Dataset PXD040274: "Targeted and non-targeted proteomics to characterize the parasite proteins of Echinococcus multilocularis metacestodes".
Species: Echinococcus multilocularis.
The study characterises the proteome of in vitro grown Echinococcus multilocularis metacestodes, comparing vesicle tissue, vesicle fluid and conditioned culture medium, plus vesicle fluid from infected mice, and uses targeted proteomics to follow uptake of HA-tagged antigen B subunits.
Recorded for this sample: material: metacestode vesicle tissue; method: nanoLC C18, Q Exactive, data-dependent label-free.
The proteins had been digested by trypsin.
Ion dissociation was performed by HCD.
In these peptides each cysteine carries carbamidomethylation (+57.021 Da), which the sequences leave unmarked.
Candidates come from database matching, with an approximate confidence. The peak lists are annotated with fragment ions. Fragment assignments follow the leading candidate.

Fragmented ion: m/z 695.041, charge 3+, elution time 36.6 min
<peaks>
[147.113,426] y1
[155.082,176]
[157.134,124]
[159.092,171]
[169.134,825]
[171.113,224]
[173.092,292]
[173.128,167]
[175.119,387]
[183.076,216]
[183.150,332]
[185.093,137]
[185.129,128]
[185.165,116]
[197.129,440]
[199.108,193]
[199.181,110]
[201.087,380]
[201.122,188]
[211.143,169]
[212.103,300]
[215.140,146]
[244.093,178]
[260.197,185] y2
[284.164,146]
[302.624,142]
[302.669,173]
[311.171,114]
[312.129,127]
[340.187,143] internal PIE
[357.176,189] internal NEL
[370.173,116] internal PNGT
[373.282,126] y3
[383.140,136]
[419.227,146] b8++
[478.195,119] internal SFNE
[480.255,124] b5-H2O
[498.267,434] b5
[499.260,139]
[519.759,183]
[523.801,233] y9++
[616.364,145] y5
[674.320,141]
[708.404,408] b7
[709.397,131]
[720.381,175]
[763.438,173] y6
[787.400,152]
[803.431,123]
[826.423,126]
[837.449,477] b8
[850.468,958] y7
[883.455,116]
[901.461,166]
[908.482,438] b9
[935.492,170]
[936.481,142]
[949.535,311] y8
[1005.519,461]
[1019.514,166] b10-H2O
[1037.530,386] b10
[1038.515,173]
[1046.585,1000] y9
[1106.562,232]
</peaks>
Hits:
1) KPNGTPIEAEPVSFNELLK	0.99
Modified residues: none
Elemental formula: C94H151N23O30
Monoisotopic mass: 2082.0997 Da
Explained intensity: 43%
Bonds covered: 12 of 18
Organism: Echinococcus multilocularis
Observed mass: 2082.101 Da
Residues whose order the peaks leave open: K1-T5, P6-I7, N15-E16